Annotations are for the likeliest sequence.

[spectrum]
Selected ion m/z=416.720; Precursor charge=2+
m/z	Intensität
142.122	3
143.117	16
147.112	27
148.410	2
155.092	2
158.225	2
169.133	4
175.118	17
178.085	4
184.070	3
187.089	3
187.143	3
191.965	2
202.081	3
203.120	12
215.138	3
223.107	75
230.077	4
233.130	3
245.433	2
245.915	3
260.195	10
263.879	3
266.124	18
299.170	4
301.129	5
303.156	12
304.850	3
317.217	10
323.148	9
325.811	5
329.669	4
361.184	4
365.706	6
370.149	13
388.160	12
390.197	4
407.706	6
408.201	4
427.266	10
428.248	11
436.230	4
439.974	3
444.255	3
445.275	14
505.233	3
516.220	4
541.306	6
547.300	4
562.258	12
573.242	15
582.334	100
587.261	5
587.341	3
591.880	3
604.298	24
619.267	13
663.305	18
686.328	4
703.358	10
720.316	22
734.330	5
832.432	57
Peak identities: 147.112 (y1), 260.195 (y2), 317.217 (y3), 445.275 (y4), 582.334 (y5), 388.160 (b3), 516.220 (b4), 573.242 (b5), 686.328 (b6), 427.266 (y4-18), 428.248 (y4-17), 370.149 (b3-18), 223.107 (a2), 408.201 (p-17^2), 832.432 (p), 266.124 (int(HQ)), 299.170 (int(QGL)), 301.129 (int(YH)), 323.148 (int(HQG)), 436.230 (int(HQGL))
ID: SYHQGLK, probability 98%
Mods: none; Backbone bonds with an ion: 5 of 6; Species: Homo sapiens; Precursor neutral mass: 831.425 Da; Cleavage: one end was not made by the enzyme; Order not shown by the fragments: S1-Y2

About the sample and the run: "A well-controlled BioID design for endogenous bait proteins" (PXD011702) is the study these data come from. This one is from Homo sapiens. The sample was digested using trypsin. Instrument for these spectra: Q Exactive. Processing: isotope clusters collapsed and converted to charge 1; other peaks left as measured.